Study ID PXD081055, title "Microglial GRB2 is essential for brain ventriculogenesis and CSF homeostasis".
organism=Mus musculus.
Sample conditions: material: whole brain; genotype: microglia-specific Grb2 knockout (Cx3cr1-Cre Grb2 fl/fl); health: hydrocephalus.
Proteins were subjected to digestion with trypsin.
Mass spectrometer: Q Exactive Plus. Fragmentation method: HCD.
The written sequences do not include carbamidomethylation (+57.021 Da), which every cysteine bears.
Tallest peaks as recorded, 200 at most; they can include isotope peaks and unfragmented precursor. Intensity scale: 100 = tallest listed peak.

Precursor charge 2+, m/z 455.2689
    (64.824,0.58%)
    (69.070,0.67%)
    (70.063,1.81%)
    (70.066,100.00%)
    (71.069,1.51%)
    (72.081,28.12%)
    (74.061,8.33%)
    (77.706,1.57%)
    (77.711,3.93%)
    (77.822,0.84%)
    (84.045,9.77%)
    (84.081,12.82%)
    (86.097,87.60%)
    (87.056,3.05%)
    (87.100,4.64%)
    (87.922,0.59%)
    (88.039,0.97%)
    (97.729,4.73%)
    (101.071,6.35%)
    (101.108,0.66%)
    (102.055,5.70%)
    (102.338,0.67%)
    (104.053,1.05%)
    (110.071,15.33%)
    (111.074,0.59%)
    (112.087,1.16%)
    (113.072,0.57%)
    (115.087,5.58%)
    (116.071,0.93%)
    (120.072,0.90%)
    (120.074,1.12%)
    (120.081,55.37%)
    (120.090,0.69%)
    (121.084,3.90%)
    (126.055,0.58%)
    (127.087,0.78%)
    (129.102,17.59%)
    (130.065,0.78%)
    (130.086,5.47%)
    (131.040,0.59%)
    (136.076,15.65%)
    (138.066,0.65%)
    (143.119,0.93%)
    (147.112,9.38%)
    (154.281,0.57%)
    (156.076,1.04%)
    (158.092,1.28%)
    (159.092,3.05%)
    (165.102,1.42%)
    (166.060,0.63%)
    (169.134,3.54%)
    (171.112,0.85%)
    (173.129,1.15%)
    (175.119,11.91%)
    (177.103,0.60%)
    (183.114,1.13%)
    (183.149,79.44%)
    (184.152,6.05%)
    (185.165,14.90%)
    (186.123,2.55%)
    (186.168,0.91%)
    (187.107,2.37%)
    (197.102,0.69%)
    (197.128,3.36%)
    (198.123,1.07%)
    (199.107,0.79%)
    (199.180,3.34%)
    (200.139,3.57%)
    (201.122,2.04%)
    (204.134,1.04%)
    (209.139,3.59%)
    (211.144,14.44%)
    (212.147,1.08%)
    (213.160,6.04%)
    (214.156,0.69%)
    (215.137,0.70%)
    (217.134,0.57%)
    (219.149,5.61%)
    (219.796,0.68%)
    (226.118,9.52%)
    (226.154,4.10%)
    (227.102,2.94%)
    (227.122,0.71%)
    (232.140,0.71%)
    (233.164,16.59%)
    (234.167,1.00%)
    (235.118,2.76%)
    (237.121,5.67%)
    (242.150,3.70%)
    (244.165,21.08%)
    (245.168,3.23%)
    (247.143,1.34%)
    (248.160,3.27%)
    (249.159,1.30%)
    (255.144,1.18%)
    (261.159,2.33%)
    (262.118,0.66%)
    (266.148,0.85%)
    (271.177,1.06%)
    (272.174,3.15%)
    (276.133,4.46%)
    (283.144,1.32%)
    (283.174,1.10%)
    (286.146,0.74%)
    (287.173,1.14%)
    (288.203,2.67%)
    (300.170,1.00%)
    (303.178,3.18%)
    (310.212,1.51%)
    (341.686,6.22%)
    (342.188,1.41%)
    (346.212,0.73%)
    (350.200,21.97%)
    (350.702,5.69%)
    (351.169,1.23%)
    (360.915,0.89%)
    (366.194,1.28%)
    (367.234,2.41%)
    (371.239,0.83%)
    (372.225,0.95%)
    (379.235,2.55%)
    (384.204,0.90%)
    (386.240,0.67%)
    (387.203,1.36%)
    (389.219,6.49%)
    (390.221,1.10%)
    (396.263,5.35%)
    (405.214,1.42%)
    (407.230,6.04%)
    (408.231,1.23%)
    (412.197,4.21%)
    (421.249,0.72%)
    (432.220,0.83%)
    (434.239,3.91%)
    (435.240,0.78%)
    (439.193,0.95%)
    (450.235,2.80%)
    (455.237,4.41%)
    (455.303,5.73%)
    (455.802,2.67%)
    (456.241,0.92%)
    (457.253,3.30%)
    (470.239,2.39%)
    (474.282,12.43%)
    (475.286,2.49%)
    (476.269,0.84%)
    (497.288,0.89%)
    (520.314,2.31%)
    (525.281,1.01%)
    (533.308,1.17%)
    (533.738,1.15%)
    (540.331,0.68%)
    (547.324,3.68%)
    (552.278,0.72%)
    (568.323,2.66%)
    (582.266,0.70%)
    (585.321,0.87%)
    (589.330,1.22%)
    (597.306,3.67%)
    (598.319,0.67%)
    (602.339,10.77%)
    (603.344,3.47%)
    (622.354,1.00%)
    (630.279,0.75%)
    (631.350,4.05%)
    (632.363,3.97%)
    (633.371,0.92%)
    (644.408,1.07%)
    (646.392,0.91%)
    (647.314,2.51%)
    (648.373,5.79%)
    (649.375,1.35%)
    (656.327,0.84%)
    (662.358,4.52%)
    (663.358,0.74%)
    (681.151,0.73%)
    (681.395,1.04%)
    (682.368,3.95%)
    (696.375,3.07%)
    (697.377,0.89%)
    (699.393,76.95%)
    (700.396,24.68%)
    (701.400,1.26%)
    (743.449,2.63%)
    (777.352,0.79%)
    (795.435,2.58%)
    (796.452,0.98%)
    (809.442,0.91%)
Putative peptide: PIPQWIR
Confidence: 0.65
Not ruled out: something unlisted, 0.35
Precursor neutral mass: 908.523 Da
Ion assignments:
  175.12 y_1
  288.20 y_2
  474.28 y_3
  602.34 y_4
  699.39 y_5
  350.20 y_5(2+)
  211.14 b_2
  158.09 y_1-NH3
  271.18 y_2-NH3
  457.25 y_3-NH3
  682.37 y_5-NH3
  341.69 y_5-NH3(2+)
  183.15 a_2
  198.12 internal PQ-CO
  226.12 internal PQ
  272.17 internal WI-CO
  300.17 internal WI
  412.20 internal PQW
  525.28 internal IPQW
  70.07 Imm-P
  84.05 Imm-Q-NH3
  86.10 Imm-L/I
  101.07 Imm-Q
  112.09 Imm-R-NH3
  159.09 Imm-W
  71.07 Imm-P M+1
  87.10 Imm-L/I M+1
  184.15 a_2 M+1
  212.15 b_2 M+1
  227.12 internal PQ M+1
  342.19 y_5-NH3(2+) M+1
  350.70 y_5(2+) M+1
  475.29 y_3 M+1
  603.34 y_4 M+1
  700.40 y_5 M+1
  701.40 y_5 M+2
Probable co-eluting peptide: GKPLPEPVLWTK/3 at m/z 455.60, with y_1 147.11, b_2 186.12, y_2 248.16, b_3 283.17, b_4 396.26, y_3 434.24, y_4 547.32, b_6 622.35, y_5 646.39, y_6 743.45